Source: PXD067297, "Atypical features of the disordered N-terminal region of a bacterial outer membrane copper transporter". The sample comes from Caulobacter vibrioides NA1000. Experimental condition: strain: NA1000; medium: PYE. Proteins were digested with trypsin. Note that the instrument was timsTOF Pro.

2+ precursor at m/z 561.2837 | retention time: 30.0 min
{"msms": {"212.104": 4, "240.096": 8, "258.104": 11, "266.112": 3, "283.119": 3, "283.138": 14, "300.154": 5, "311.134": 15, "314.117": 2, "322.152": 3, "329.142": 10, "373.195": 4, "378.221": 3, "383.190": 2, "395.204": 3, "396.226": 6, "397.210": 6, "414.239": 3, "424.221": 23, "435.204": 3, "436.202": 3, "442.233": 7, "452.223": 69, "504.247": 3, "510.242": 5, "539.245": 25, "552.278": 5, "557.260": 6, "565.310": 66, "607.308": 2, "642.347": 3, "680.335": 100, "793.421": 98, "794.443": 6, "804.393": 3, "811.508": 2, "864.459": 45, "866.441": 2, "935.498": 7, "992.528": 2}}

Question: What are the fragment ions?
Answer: 395.204 y(3) +GYR, 452.223 y(4) +G, 565.310 y(5) +I, 680.335 y(6) +D, 793.421 y(7) +L, 397.210 y(7)(2+), 864.459 y(8) +A, 935.498 y(9) +A, 992.528 y(10) +G, 258.104 b(3) +EGA, 329.142 b(4) +A, 442.233 b(5) +L, 557.260 b(6) +D, 435.204 y(4)-NH3, 240.096 b(3)-H2O, 311.134 b(4)-H2O, 424.221 b(5)-H2O, 539.245 b(6)-H2O, 552.278 precursor-H2O(2+), 300.154 ALD internal

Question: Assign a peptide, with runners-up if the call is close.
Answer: EGAALDIGGYR
Assignment confidence: confident, 99%
Could also be: none

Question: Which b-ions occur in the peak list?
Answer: b3, b4, b5 and b6.

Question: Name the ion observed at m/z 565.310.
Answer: It is y(5) at m/z 565.310: the last 5 residues (IGGYR), charge 1+.